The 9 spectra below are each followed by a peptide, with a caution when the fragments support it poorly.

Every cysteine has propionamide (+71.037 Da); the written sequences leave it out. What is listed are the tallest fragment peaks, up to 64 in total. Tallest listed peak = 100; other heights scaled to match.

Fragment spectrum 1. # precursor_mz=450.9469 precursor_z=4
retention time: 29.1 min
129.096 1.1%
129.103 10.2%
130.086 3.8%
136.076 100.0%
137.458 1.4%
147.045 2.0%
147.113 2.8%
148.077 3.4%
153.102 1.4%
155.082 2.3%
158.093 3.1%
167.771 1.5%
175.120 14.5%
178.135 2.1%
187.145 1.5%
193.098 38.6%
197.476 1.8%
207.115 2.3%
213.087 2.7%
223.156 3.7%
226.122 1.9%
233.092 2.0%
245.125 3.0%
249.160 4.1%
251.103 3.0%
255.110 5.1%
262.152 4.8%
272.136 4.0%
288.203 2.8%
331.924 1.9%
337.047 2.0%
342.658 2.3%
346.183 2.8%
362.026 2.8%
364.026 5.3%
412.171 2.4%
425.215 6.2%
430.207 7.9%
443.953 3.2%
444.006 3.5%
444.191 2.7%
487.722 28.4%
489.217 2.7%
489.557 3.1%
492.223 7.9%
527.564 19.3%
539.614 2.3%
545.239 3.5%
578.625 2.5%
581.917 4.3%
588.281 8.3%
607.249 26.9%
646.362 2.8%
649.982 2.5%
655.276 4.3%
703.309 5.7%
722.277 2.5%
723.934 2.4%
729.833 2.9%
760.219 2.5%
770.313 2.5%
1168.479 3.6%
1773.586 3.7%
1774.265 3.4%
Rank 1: GYDRGYDDRDYYSR - firm
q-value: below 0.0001 | Stretches of unproven order: G5-Y6
Ion assignments: 136.076 [imm Y] | 158.093 [y1-17] | 175.120 [y1] | 193.098 [a2] | 233.092 [int. YS-18] | 245.125 [y2-17] | 251.103 [int. YS] | 262.152 [y2] | 272.136 [int. DR] | 425.215 [y3] | 430.207 [y6^2] | 487.722 [y7^2] | 489.217 [y11^3] | 492.223 [b4] | 527.564 [y12^3] | 545.239 [y8^2] | 581.917 [y13^3] | 588.281 [y4] | 607.249 [b10^2] | 655.276 [y10^2] | 703.309 [y5] | 770.313 [b12^2]

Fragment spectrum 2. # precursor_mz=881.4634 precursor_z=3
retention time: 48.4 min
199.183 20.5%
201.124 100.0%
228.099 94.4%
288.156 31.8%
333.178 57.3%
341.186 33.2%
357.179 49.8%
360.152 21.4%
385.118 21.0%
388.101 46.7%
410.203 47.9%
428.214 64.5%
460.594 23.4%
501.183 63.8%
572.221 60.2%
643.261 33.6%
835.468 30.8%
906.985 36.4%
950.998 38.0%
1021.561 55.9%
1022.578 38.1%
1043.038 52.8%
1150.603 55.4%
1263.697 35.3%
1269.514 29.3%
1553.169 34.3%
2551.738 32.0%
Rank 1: SLSSAINASTGNYLLESVNKLFGEK - good
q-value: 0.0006 | Stretches of unproven order: S1-L2, S4-L14, S17-V18, N19-F22, G23-K25
Ion assignments: 201.124 [b2] | 288.156 [b3] | 333.178 [y3] | 357.179 [b4-18] | 360.152 [int. STGN] | 428.214 [b5-18] | 835.468 [y7] | 1021.561 [y9] | 1150.603 [y10] | 1263.697 [y11]

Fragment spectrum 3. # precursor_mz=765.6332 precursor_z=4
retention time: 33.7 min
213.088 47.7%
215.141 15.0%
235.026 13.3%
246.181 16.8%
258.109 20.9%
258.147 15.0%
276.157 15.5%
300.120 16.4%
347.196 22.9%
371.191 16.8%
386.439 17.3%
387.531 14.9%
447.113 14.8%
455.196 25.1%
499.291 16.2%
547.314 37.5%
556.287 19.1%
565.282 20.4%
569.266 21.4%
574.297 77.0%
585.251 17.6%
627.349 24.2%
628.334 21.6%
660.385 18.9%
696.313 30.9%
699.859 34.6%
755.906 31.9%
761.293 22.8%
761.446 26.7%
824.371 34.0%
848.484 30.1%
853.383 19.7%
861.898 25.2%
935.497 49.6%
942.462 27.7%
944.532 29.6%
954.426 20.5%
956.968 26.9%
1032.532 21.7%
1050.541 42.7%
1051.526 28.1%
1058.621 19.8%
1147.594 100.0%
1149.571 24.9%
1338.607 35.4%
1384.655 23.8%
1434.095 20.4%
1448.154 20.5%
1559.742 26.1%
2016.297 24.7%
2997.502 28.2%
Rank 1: ALAKDQTNEGKELAEQGEPDSSTLSLAEK - good
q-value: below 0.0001 | Stretches of unproven order: A1-K4, T7-L13, A14-E18, S25-L26, E28-K29
Ion assignments: 213.088 [int. PD] | 215.141 [int. TL] | 258.109 [int. EQ] | 258.147 [y2-18] | 276.157 [y2] | 300.120 [int. PDS] | 347.196 [y3] | 499.291 [b5] | 547.314 [y5] | 565.282 [y11-18^2] | 574.297 [y11^2] | 627.349 [b6] | 660.385 [y6] | 699.859 [b13^2] | 761.446 [y7] | 848.484 [y8] | 935.497 [y9] | 956.968 [b18^2] | 1032.532 [y10-18] | 1050.541 [y10] | 1147.594 [y11] | 1338.607 [y25^2]

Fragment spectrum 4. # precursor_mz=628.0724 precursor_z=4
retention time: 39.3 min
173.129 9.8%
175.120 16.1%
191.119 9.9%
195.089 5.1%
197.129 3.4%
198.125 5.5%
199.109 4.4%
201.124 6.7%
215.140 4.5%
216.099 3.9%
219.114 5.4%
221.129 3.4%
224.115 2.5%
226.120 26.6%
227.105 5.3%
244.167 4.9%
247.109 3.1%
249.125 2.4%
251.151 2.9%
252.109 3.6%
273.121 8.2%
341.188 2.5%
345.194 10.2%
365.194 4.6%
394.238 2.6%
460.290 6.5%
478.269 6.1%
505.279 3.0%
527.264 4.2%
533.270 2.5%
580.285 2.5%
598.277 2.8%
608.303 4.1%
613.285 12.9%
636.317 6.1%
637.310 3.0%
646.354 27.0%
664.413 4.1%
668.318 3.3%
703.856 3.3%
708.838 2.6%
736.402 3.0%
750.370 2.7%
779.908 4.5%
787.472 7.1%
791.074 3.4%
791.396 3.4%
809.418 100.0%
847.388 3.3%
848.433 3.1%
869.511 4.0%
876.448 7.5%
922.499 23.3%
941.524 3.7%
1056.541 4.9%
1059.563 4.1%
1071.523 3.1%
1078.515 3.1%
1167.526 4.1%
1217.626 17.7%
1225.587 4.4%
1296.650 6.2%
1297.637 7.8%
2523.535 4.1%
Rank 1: GPAFTNGLGHGVDLNHIYGETLAR - good
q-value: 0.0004 | Stretches of unproven order: G1-A3, F4-L8, G9-N15, G19-E20, T21-A23
Ion assignments: 175.120 [y1] | 191.119 [int. AF-28] | 195.089 [int. GH] | 197.129 [int. TL-18] | 198.125 [a3] | 215.140 [int. TL] | 216.099 [int. TN] | 219.114 [int. AF] | 221.129 [int. FT-28] | 224.115 [int. NH-28] | 226.120 [b3] | 249.125 [int. FT] | 251.151 [int. HI] | 252.109 [int. NH] | 273.121 [int. TNG] | 365.194 [int. LNH] | 460.290 [y4] | 646.354 [y6] | 809.418 [y7] | 876.448 [y16^2] | 922.499 [y8] | 1059.563 [y9] | 1217.626 [y23-18^2]

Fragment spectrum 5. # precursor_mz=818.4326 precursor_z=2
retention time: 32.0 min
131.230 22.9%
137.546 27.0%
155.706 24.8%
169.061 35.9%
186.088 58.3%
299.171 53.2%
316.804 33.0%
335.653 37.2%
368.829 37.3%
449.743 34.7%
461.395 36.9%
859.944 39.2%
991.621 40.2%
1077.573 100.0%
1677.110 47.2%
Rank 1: GQILM(ox)PNIGYGSNKK - tentative
Ion assignments: 169.061 [b2-17] | 186.088 [b2] | 299.171 [b3] | 1077.573 [y10]

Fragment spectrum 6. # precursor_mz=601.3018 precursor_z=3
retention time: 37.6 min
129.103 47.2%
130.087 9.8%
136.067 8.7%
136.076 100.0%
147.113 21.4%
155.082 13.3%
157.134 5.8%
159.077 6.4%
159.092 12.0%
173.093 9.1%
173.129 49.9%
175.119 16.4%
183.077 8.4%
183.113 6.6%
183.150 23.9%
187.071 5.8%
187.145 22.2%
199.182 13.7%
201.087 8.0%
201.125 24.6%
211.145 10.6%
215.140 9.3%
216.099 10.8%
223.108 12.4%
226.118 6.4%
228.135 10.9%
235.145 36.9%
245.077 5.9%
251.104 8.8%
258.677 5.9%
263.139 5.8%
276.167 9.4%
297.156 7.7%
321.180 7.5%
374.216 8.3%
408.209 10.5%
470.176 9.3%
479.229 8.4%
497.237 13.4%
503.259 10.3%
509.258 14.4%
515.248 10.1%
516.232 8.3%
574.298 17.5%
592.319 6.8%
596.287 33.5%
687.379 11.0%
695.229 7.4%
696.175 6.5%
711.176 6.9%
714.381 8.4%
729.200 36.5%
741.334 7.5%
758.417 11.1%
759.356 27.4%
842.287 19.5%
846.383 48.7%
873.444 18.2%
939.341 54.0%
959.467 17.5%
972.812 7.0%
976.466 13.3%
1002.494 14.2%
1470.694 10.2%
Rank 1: EALNSLSQLSYSTSSSK - firm
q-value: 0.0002 | Stretches of unproven order: E1-A2, L3-S5, L6-Q8
Ion assignments: 129.103 [y1-18] | 130.087 [y1-17] | 136.076 [imm Y] | 147.113 [y1] | 173.093 [a2] | 183.077 [b2-18] | 201.087 [b2] | 321.180 [y3] | 408.209 [y4] | 497.237 [b5-18] | 509.258 [y5] | 515.248 [b5] | 596.287 [y6] | 741.334 [y7-18] | 759.356 [y7] | 846.383 [y8] | 959.467 [y9] | 1470.694 [y14-18]

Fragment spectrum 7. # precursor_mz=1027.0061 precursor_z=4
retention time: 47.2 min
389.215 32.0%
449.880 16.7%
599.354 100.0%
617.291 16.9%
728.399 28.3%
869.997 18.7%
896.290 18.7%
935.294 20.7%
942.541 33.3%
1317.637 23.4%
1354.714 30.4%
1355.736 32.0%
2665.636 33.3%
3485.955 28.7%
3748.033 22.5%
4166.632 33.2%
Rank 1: (ac)-MEDGKPVWAPHPTDGFQM(ox)GNIVDIGPDSLTIEPLNQK - tentative; (ac)-M(ox)EDGKPVWAPHPTDGFQMGNIVDIGPDSLTIEPLNQK - speculative
Ion assignments for the first candidate: 389.215 [y3] | 599.354 [y5] | 728.399 [y6] | 942.541 [y8] | 1354.714 [y12]

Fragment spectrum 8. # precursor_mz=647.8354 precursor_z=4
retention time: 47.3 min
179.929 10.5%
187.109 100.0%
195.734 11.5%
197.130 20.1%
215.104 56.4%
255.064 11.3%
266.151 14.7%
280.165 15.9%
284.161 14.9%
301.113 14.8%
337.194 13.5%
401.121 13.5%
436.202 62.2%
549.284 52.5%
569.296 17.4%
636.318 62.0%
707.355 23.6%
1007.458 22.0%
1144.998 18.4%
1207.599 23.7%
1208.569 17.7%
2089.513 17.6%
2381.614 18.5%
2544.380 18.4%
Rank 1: DVVMTQTPLSLPVSLGDQASISCR - good
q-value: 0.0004 | Stretches of unproven order: D1-V2, V3-L15, G16-Q18, S22-R24
Ion assignments: 187.109 [a2] | 197.130 [int. PV] | 215.104 [b2] | 266.151 [int. PVS-18] | 284.161 [int. PVS] | 436.202 [y3] | 549.284 [y4] | 569.296 [int. PVSLGD] | 636.318 [y5] | 707.355 [y6] | 1007.458 [y9]

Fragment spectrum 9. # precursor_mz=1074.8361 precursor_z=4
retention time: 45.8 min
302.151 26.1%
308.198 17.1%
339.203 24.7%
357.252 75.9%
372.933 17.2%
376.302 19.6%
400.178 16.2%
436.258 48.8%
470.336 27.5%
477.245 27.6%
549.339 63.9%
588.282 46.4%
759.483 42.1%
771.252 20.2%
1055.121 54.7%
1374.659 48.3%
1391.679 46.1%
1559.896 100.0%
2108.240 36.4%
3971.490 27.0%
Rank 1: QVDKLSSSFGNLDPFGTGQPLPPLQIPQQTAQHSIVLPLK - tentative
Ion assignments: 302.151 [int. PFG] | 308.198 [int. PLP] | 339.203 [int. QPL] | 357.252 [y3] | 436.258 [int. QPLP] | 470.336 [y4] | 549.339 [int. PPLQI] | 588.282 [int. PFGTGQ] | 1374.659 [b13-17] | 1391.679 [b13] | 1559.896 [y14] | 2108.240 [y19]

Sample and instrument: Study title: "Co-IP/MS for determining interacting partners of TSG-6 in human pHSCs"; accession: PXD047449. Sampled organism(s): Homo sapiens. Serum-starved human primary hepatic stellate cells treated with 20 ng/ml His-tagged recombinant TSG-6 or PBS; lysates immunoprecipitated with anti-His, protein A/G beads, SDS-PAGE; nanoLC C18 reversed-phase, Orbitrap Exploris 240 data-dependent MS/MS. Sample conditions: material: primary hepatic stellate cells; treatment: recombinant His-tagged TSG-6; time: 2 h; extract: anti-His tag co-immunoprecipitation. The digesting enzyme was trypsin. The technique used to fragment the peptides was HCD.